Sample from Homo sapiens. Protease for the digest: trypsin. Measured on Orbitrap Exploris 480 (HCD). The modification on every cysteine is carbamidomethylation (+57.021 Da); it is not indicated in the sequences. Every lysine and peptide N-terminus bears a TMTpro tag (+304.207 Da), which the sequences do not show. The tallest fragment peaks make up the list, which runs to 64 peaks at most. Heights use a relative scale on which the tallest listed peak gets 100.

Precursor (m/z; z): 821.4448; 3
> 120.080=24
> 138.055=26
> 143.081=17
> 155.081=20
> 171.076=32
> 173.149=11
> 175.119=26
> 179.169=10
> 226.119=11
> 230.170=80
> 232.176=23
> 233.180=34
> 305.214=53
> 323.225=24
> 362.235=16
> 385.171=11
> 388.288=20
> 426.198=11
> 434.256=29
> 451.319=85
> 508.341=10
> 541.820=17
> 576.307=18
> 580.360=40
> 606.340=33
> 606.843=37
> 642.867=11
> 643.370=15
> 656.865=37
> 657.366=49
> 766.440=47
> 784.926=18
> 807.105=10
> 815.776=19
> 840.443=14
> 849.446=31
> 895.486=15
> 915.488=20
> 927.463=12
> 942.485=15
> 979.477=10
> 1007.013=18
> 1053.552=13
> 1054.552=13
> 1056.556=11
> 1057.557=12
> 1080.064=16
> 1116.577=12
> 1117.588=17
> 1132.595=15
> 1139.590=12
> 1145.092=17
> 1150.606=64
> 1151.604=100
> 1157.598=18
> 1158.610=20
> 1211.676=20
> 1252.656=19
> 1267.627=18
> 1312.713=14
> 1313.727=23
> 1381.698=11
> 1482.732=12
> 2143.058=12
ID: ESKEETPGTEWEK - 0.99
Modified residues: only the fixed ones | Chemical formula: C90[13C]21H175N19[15N]6O36 | Monoisotopic mass: 2461.3158 Da | Mass error: -1.3 ppm | Explained intensity: 40% | Backbone bonds with an ion: 9 of 12
Peak assignments:
y1	451.319
y2	580.360
y3	766.440
y4	895.486
y6	1053.552
y7	1150.606
b1	434.256
b4 2+	541.820
b5	1211.676
b5 2+	606.340
b6	1312.713
b6 2+	656.865
y7-H2O	1132.595
p-NH3 3+	815.776
internal-ETPG	385.171
cleaved tag	305.214
b5 2+ iso1	606.843
b6 2+ iso1	657.366
y6 iso1	1054.552